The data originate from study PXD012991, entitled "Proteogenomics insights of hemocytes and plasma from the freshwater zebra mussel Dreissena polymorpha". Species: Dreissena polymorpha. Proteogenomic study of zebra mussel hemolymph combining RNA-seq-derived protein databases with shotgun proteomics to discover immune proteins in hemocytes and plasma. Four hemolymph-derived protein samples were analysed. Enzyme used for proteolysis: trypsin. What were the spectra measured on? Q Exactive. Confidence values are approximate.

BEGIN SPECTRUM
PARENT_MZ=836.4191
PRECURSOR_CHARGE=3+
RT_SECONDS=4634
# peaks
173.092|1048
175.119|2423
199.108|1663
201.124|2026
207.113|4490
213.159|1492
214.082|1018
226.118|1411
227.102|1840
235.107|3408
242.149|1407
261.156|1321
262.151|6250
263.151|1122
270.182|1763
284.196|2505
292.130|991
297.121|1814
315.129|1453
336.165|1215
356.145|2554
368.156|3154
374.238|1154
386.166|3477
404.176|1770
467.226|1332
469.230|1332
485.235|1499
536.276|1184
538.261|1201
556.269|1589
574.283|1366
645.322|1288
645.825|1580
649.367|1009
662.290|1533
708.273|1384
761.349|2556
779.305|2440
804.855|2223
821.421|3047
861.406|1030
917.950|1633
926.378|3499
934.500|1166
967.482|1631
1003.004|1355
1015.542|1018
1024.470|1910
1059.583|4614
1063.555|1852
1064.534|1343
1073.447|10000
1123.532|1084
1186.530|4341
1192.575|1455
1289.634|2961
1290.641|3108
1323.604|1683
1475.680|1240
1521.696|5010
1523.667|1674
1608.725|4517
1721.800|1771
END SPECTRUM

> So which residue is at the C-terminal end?
That is arginine (R).

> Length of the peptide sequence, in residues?
It contains 24 residues.

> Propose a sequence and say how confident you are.
SGSTAVAVIISPTHIFFANC[+57.0215]GDSR 99%

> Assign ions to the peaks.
{"175.119": "y1", "262.151": "y2", "708.273": "y6", "779.305": "y7", "926.378": "y8", "1073.447": "y9", "1186.530": "y10", "1323.604": "y11", "1521.696": "y13", "761.349": "y13++", "1608.725": "y14", "804.855": "y14++", "1721.800": "y15", "861.406": "y15++", "917.950": "y16++", "967.482": "y17++", "1003.004": "y18++", "404.176": "b5", "574.283": "b7", "214.082": "b3-H2O", "315.129": "b4-H2O", "386.166": "b5-H2O", "485.235": "b6-H2O", "556.269": "b7-H2O", "173.092": "int. TA", "199.108": "int. PT", "201.124": "int. IS", "213.159": "int. VI", "242.149": "int. AVA", "270.182": "int. VAV", "284.196": "int. AVI", "336.165": "int. PTH"}

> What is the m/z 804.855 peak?
At m/z 804.855 the ion is y14++, which denotes the last 14 residues (SPTHIFFANCGDSR), charge 2+.

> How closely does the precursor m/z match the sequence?
Calc. m/z 836.4164, error +3.2 ppm.